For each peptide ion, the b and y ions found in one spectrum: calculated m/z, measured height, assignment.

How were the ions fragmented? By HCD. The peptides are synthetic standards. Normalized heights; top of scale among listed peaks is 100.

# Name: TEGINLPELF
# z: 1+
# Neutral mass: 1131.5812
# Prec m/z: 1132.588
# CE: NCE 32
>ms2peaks
1. 279.170 22 "y2"
2. 288.119 42 "b3"
3. 505.266 100 "y4"
4. 515.246 42 "b5"
5. 618.350 15 "y5"
6. 628.330 44 "b6"

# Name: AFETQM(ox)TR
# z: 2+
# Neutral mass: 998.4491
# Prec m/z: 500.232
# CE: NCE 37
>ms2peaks
1. 175.119 33 "y1"
2. 219.113 97 "b2"
3. 276.134 3 "y4²⁺"
4. 276.167 36 "y2"
5. 326.658 5 "y5²⁺"
6. 348.155 5 "b3"
7. 423.202 36 "y3"
8. 551.261 38 "y4"
9. 652.308 100 "y5"
10. 781.351 87 "y6"

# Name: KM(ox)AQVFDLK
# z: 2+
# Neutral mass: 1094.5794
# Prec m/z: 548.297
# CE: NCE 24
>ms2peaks
1. 147.113 17 "y1"
2. 260.197 100 "y2"
3. 276.138 7 "b2"
4. 347.175 2 "b3"
5. 375.224 4 "y3"
6. 418.702 3 "b7²⁺"
7. 475.233 2 "b4"
8. 484.250 5 "y8²⁺"
9. 522.292 6 "y4"
10. 574.302 6 "b5"
11. 621.361 4 "y5"
12. 721.370 4 "b6"
13. 749.419 4 "y6"
14. 820.456 22 "y7"
15. 836.397 77 "b7"
16. 949.481 15 "b8"
17. 967.492 32 "y8"

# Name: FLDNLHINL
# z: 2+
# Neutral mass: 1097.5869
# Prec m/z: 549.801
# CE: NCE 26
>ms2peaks
1. 132.102 4 "y1"
2. 246.145 7 "y2"
3. 261.160 31 "b2"
4. 359.229 2 "y3"
5. 370.690 1 "b6²⁺"
6. 376.187 6 "b3"
7. 476.267 4 "y8²⁺"
8. 484.253 7 "b8²⁺"
9. 490.230 2 "b4"
10. 496.288 12 "y4"
11. 603.314 2 "b5"
12. 609.372 4 "y5"
13. 723.415 10 "y6"
14. 740.373 7 "b6"
15. 838.442 100 "y7"
16. 853.457 7 "b7"
17. 951.526 22 "y8"
18. 967.500 4 "b8"

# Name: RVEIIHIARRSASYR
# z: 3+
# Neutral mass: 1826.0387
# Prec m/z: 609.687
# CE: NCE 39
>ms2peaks
1. 175.119 100 "y1"
2. 338.182 3 "y2"
3. 370.196 5 "y6²⁺"
4. 374.727 23 "b6²⁺"
5. 385.219 18 "b3"
6. 431.269 4 "b7²⁺"
7. 448.246 3 "y7²⁺"
8. 496.251 5 "y4"
9. 498.303 12 "b4"
10. 544.838 5 "b9²⁺"
11. 583.283 18 "y5"
12. 611.388 40 "b5"
13. 721.921 4 "y12²⁺"
14. 739.385 5 "y6"
15. 786.442 8 "y13²⁺"
16. 826.971 9 "b14²⁺"
17. 835.976 10 "y14²⁺"

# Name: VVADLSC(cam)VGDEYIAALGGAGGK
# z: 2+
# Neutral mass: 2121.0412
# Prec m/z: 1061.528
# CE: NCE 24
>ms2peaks
1. 147.113 1 "y1"
2. 199.144 9 "b2"
3. 204.134 1 "y2"
4. 261.156 12 "y3"
5. 270.181 4 "b3"
6. 332.193 4 "y4"
7. 385.208 14 "b4"
8. 389.214 8 "y5"
9. 446.236 47 "y6"
10. 498.292 17 "b5"
11. 559.320 28 "y7"
12. 585.324 8 "b6"
13. 630.357 24 "y8"
14. 701.394 39 "y9"
15. 745.355 17 "b7"
16. 769.369 1 "y16²⁺"
17. 812.885 5 "y17²⁺"
18. 814.478 16 "y10"
19. 844.423 22 "b8"
20. 869.427 7 "y18²⁺"
21. 901.445 4 "b9"
22. 926.941 6 "y19²⁺"
23. 962.459 14 "y20²⁺"
24. 977.541 16 "y11"
25. 1016.472 6 "b10"
26. 1106.584 11 "y12"
27. 1145.514 7 "b11"
28. 1221.611 14 "y13"
29. 1278.632 100 "y14"
30. 1308.578 8 "b12"
31. 1377.701 30 "y15"
32. 1421.662 9 "b13"
33. 1492.699 6 "b14"
34. 1537.732 26 "y16"
35. 1563.736 7 "b15"
36. 1624.764 37 "y17"
37. 1676.820 6 "b16"
38. 1737.848 5 "y18"
39. 1852.875 2 "y19"

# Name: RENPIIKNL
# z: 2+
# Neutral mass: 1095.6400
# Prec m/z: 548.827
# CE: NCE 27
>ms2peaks
1. 132.102 2 "y1"
2. 246.145 27 "y2"
3. 249.127 2 "b4²⁺"
4. 286.151 2 "b2"
5. 305.669 7 "b5²⁺"
6. 362.211 3 "b6²⁺"
7. 374.240 29 "y3"
8. 400.194 11 "b3"
9. 426.259 5 "b7²⁺"
10. 483.280 48 "b8²⁺"
11. 487.324 10 "y4"
12. 497.247 1 "b4"
13. 610.331 43 "b5"
14. 697.461 3 "y6"
15. 723.415 100 "b6"
16. 851.510 60 "b7"

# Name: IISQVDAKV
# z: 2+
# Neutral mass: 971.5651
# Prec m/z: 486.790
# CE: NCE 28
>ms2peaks
1. 118.086 4 "y1"
2. 227.175 23 "b2"
3. 246.181 7 "y2"
4. 314.207 3 "b3"
5. 317.218 8 "y3"
6. 373.706 2 "y7²⁺"
7. 428.250 2 "b8²⁺"
8. 430.248 1 "y8²⁺"
9. 432.245 6 "y4"
10. 531.314 8 "y5"
11. 659.372 4 "y6"
12. 746.404 100 "y7"
13. 859.488 15 "y8"

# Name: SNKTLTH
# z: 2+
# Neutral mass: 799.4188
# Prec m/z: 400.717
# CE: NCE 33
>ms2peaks
1. 156.077 100 "y1"
2. 202.082 6 "b2"
3. 257.124 28 "y2"
4. 357.201 4 "y6²⁺"
5. 370.208 11 "y3"
6. 431.225 3 "b4"
7. 471.256 20 "y4"
8. 599.351 12 "y5"

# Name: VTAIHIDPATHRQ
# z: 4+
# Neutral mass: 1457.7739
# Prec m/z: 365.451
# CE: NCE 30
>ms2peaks
1. 147.076 4 "y1"
2. 201.123 9 "b2"
3. 220.622 14 "y3²⁺"
4. 271.146 12 "y4²⁺"
5. 303.178 15 "y2"
6. 306.664 6 "y5²⁺"
7. 355.191 100 "y6²⁺"
8. 358.853 26 "y9³⁺"
9. 396.548 8 "y10³⁺"
10. 412.704 9 "y7²⁺"
11. 420.227 3 "y11³⁺"
12. 424.237 5 "b8²⁺"
13. 440.236 48 "y3"
14. 453.909 4 "y12³⁺"
15. 469.246 9 "y8²⁺"
16. 537.776 34 "y9²⁺"
17. 541.284 89 "y4"
18. 594.318 12 "y10²⁺"
19. 612.321 35 "y5"
20. 629.836 3 "y11²⁺"
21. 709.374 62 "y6"
22. 824.401 21 "y7"
23. 937.485 9 "y8"

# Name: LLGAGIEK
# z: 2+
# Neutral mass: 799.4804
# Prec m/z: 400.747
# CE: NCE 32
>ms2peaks
1. 147.113 8 "y1"
2. 227.175 13 "b2"
3. 259.153 2 "y5²⁺"
4. 276.155 28 "y2"
5. 284.197 3 "b3"
6. 344.205 1 "y7²⁺"
7. 389.239 6 "y3"
8. 412.255 2 "b5"
9. 446.261 13 "y4"
10. 517.298 9 "y5"
11. 574.320 100 "y6"
12. 687.404 36 "y7"

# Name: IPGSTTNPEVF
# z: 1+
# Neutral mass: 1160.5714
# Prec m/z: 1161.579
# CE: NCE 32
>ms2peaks
1. 211.144 11 "b2"
2. 265.155 11 "y2"
3. 456.245 19 "b5"
4. 491.250 54 "y4"
5. 557.293 11 "b6"
6. 671.336 100 "b7"
7. 897.431 46 "b9"
8. 996.500 29 "b10"
9. 1048.495 31 "y10"

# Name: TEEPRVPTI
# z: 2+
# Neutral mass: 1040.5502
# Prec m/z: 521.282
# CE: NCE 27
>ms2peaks
1. 132.102 10 "y1"
2. 231.098 70 "b2"
3. 233.150 2 "y2"
4. 330.202 10 "y3"
5. 341.716 2 "y6²⁺"
6. 356.685 2 "b6²⁺"
7. 360.140 15 "b3"
8. 405.211 2 "b7²⁺"
9. 455.735 4 "b8²⁺"
10. 470.759 1 "y8²⁺"
11. 585.372 2 "y5"
12. 613.294 4 "b5"
13. 682.425 100 "y6"
14. 712.362 17 "b6"
15. 811.467 67 "y7"
16. 910.463 14 "b8"
17. 940.510 6 "y8"